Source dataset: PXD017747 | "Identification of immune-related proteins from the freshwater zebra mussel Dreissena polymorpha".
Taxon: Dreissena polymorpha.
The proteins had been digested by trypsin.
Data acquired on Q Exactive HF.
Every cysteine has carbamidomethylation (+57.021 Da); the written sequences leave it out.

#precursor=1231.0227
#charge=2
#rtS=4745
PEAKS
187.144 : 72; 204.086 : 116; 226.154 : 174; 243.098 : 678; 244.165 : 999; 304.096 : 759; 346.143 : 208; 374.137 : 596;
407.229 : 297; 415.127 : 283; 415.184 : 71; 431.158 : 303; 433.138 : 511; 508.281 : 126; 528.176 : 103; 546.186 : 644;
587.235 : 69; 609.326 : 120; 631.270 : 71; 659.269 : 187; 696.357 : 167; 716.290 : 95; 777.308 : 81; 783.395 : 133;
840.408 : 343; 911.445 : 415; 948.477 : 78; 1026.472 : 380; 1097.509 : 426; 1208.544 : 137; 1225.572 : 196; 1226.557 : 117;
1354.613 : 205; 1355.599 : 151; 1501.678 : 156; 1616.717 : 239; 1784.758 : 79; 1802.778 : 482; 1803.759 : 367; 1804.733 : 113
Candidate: (+42.01)-AEMGDIGEDFEQADAGSSTTYPK
Estimated probability: 0.99
Not ruled out: n/a
Modified residues: acetylation on the N-terminus; Formula: C103H153N25O43S; Theoretical neutral mass: 2460.0275 Da; Precursor mass error: +1.4 ppm; Share of listed intensity explained: 86%; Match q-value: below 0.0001; Protein: Translation initiation factor 5A-like N-terminal domain-containing protein (DPMN_101013, A0A9D4R7Y2); Residues: 2-24; Protein's organism: Dreissena polymorpha; Order not fixed by the main ion series: A1-E2, P22-K23
Assigned peaks: y2 (244.17), int. MGD (304.10), b2 (243.10), b5 (546.19), b3 (374.14), int. EMGD (433.14), y17 (1802.78), y11 (1097.51), y9 (911.45), y10 (1026.47), y8 (840.41), b4 (431.16), y3 (407.23), y15 (1616.72), a3 (346.14), y13 (1354.61), y12 (1225.57), b6 (659.27), y2-18 (226.15), y6 (696.36), y14 (1501.68), y12-17 (1208.54), y7 (783.40), y4 (508.28), y5 (609.33), b5-18 (528.18), b7 (716.29), y17-18 (1784.76), int. DIGE (415.18)